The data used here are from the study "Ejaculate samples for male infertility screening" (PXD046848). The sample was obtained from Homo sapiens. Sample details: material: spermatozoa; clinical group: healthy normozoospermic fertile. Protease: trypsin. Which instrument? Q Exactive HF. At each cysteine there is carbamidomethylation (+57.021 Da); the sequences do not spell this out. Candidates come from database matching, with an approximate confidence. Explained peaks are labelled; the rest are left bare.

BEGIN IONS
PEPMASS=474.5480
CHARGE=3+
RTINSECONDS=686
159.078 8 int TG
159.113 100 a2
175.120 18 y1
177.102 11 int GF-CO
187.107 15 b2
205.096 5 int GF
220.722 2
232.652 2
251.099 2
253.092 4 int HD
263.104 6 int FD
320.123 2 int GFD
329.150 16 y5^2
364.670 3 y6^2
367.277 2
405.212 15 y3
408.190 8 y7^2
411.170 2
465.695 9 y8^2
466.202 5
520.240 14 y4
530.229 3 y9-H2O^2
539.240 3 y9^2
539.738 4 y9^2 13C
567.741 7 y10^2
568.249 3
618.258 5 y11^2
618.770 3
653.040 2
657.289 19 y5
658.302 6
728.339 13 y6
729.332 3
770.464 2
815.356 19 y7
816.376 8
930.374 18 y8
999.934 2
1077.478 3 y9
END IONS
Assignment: SVTGFDSAHDTER - 0.99
Modified residues: none
Formula: C58H88N18O24
Theoretical neutral mass: 1420.6219 Da
Bond coverage: 10 of 12
Taxon: Homo sapiens